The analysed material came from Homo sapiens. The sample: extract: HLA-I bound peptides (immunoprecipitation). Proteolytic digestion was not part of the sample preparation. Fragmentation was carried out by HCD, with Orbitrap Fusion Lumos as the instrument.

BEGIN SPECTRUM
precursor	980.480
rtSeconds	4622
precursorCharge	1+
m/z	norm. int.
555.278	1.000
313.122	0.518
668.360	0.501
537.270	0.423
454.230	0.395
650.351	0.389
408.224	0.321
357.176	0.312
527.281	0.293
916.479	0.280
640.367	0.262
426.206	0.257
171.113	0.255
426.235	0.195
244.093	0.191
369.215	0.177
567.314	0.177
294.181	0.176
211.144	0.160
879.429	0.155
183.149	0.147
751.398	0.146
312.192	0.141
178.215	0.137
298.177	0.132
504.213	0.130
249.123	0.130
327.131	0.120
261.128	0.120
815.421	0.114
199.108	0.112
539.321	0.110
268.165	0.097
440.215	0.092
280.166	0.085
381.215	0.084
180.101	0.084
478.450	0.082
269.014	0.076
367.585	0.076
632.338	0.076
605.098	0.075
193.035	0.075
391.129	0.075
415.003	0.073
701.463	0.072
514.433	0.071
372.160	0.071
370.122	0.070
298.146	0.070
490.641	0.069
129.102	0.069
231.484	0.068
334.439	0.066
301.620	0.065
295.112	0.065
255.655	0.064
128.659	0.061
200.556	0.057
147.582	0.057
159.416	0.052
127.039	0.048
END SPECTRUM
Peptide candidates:
#1 TPLGGEIM[Oxidation]F [very strong, 99%]
Modifications: oxidation on M8; Formula: C44H69N9O14S; Intensity explained: 71%
Explained peaks: a2 (171.11), internal-PL-CO (183.15), b2 (199.11), internal-PL (211.14), internal-GGE (244.09), y2-CH4SO (249.12), internal-IM[Oxidation] (261.13), internal-PLG (268.17), y2-H2O (295.11), b3 (312.19), y2 (313.12), internal-LGGE (357.18), b4 (369.22), b5-H2O (408.22), y3 (426.21), b5 (426.24), internal-PLGGE (454.23), a6 (527.28), b6-H2O (537.27), b6 (555.28), internal-PLGGEI (567.31), a7 (640.37), b7-H2O (650.35), b7 (668.36), b8-CH4SO (751.40), y8 (879.43), precursor-CH4SO (916.48)